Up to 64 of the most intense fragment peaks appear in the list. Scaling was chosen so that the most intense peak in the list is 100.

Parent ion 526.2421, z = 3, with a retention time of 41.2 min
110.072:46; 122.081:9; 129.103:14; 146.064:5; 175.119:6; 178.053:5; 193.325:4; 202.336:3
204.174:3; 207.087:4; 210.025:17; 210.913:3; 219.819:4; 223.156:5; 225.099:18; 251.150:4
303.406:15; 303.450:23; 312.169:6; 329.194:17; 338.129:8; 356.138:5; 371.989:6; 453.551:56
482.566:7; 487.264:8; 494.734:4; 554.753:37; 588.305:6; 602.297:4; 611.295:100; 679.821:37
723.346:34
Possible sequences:
#1 MSHICRCGTTSAPGR | 99%
Mods: none
Bonds covered: 8 of 14
Precursor neutral mass: 1575.704 Da
Order not shown by the fragments: C5-T9, S11-A12, P13-G14
Matched peaks:
y1: 175.119
y3: 329.194
y5: 487.264
y6: 588.305
y11^2: 554.753
y12^2: 611.295
y13^2: 679.821
y13^3: 453.551
y14^2: 723.346
y14^3: 482.566
b3: 356.138
y3-17: 312.169
y10-17^2: 494.734
y12-18^2: 602.297
b3-18: 338.129
SH-18 internal: 207.087
HI-28 internal: 223.156
SH internal: 225.099
HI internal: 251.150
imm. H: 110.072

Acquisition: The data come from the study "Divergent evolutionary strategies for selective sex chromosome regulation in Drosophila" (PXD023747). Sample: Drosophila virilis. The study asks how the dosage compensation complex selects X-chromosome binding sites in Drosophila virilis compared with D. melanogaster. FLAG-tagged virilis MSL2 was affinity-purified and its interacting proteins identified by label-free mass spectrometry against FLAG-only control pull-downs, with 4 biological replicates each. Recorded for this sample: treatment: FLAG pull-down of MSL2vir-FLAG; extract: anti-FLAG affinity purification, on-bead tryptic digest. Peptides were produced with trypsin as the protease. The peptide ions were fragmented by HCD; the mass spectrometer was Q Exactive HF.